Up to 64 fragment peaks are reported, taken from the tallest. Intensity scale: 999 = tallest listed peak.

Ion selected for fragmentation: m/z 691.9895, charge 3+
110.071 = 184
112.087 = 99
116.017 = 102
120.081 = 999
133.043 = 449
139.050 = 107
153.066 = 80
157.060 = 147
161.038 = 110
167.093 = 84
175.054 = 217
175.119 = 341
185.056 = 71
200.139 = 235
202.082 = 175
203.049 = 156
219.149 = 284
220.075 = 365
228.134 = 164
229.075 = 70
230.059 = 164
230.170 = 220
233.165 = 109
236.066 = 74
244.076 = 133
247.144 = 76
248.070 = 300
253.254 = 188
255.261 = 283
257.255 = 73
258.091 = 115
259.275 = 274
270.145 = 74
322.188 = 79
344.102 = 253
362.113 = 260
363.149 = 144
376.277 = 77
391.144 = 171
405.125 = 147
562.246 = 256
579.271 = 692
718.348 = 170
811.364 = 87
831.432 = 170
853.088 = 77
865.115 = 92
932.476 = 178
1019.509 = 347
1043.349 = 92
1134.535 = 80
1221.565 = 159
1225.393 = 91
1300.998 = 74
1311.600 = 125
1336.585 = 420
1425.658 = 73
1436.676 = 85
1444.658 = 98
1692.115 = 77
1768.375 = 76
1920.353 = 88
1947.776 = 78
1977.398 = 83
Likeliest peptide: C[+57.0215]SNLFVDSDSTLRPC[+57.0215]FR - 90%
Mods: carbamidomethylation on C1 and carbamidomethylation on C15
Molecular formula: C87H136N26O29S2
Precursor error: +2.8 ppm
Backbone bonds with an ion: 5 of 16
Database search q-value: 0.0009
Protein: VWFD domain-containing protein (MGAL_10B075027, A0A8B6DL53)
Species: Mytilus galloprovincialis
Precursor neutral mass: 2072.947 Da
Order not fixed by the main ion series: C1-S2, L4-R13, P14-C15
Labelled peaks:
112.087  immonium R-NH3
120.081  immonium F
133.043  a1
175.119  y1
200.139  int(NL-CO)
202.082  int(SN)
219.149  int(FV-CO)
220.075  a2
228.134  int(NL)
230.059  b2-H2O
247.144  int(FV)
248.070  b2
258.091  int(PC[+57.0215])
322.188  y2
344.102  b3-H2O
362.113  b3
391.144  int(SDST)
405.125  int(DSDS)
562.246  y4-NH3
579.271  y4
718.348  y5-NH3
831.432  y6-NH3
932.476  y7-NH3
1019.509  y8-NH3
1134.535  y9-NH3
1221.565  y10-NH3
1336.585  y11-NH3

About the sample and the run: Sample: Mytilus galloprovincialis. Protease: trypsin. Mass spectrometer used: LTQ Orbitrap Elite.